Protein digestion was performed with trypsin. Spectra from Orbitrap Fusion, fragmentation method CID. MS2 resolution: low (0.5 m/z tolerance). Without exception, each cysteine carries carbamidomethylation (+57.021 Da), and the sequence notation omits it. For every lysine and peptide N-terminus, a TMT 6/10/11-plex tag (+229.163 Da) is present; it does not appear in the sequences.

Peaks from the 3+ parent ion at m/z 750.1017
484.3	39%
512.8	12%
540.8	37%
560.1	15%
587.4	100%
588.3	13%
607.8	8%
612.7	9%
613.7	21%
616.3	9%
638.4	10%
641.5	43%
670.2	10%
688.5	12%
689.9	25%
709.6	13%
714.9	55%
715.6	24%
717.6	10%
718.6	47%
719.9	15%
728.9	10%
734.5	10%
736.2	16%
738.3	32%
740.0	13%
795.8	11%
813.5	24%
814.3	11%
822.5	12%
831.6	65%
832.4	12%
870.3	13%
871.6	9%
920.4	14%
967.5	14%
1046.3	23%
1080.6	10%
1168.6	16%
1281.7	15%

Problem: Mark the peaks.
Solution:
- 813.5: y6
- 967.5: y8 +PG
- 484.3: y8++
- 512.8: y9++ +G
- 1168.6: y11 +GS
- 734.5: y14++ +LAD
- 1080.6: b6
- 540.8: b6++
- 612.7: b8++ +GS
- 1281.7: b9 +G
- 641.5: b9++
- 689.9: b10++ +P
- 718.6: b11++ +G
- 709.6: b11-H2O++
- 587.4: b1 or y4
- 822.5: b13-H2O++ or y16-H2O++
- 831.6: y16++ or b13++
- 814.3: y6 M+1

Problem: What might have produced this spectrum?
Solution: KPPLADGSGPGPEPGGK (very strong)